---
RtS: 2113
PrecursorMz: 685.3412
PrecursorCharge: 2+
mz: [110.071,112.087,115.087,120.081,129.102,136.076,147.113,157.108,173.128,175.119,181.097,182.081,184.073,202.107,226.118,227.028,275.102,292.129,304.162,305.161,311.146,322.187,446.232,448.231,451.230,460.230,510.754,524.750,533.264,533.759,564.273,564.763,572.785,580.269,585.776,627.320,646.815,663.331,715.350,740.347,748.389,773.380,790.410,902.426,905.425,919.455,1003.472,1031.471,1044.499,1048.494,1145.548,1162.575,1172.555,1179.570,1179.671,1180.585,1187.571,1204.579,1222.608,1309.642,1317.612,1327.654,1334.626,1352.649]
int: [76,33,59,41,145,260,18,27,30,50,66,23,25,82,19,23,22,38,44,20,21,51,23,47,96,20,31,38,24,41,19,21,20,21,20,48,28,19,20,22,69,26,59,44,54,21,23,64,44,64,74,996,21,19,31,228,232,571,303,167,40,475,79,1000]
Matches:
1) YQRWREERF [99%]
Modifications: none
Elemental formula: C62H88N20O16
Precursor error: -0.6 ppm
Share of listed intensity explained: 19%
Backbone bonds with an ion: 5 of 8
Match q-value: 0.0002
Protein match: Transmembrane emp24 domain-containing protein 9 (TMED9, Q9BVK6)
Position in protein: 184-192
Organism: Homo sapiens
Residues whose order the peaks leave open: Y1-Q2, W4-R5, R8-F9
Peak annotations:
322.19  y2
451.23  y3
580.27  y4
292.13  b2
448.23  b3
790.41  b5
919.46  b6
460.23  b6^2
1048.49  b7
524.75  b7^2
305.16  y2-NH3
905.43  y6-NH3
275.10  b2-NH3
773.38  b5-NH3
902.43  b6-NH3
1031.47  b7-NH3
1187.57  b8-NH3
112.09  Imm-R-NH3
120.08  Imm-F
136.08  Imm-Y

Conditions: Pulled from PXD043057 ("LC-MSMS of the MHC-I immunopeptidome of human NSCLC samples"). The origin of the sample is Homo sapiens. The samples were not digested with a protease. Spectra were acquired on orbitrap.